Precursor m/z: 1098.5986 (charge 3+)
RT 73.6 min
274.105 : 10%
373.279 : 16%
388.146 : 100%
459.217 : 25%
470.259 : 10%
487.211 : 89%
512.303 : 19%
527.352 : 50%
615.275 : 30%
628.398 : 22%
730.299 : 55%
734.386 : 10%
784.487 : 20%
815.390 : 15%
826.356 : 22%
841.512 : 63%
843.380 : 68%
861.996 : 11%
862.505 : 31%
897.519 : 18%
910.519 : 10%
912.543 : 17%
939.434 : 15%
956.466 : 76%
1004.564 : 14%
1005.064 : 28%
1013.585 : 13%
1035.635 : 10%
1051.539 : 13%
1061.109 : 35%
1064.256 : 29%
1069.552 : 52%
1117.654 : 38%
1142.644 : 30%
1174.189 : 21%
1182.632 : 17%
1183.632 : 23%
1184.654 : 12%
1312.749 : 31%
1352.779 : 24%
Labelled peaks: 274.105 [b2], 373.279 [y3], 388.146 [b3], 459.217 [a4], 470.259 [int QDLL], 487.211 [b4], 615.275 [b5], 730.299 [b6], 815.390 [a7], 826.356 [b7-NH3], 843.380 [b7], 897.519 [y9-H2O], 939.434 [b8-NH3], 956.466 [b8], 1051.539 [b9-H2O], 1069.552 [b9], 1182.632 [b10], 1183.632 [b10 13C]
Candidate: [Carbamidomethyl]-SENVQDLLLLDVTPLSLGIETAGGVMTPLIK
ID confidence: weak
Measured neutral mass: 3292.774 Da

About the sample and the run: The material is from Homo sapiens. The sample: strain: FreeStyle 293-F; material: cells; treatment: glucagon (1-29); dose: 1 µM; time: 10 min. Digested with trypsin.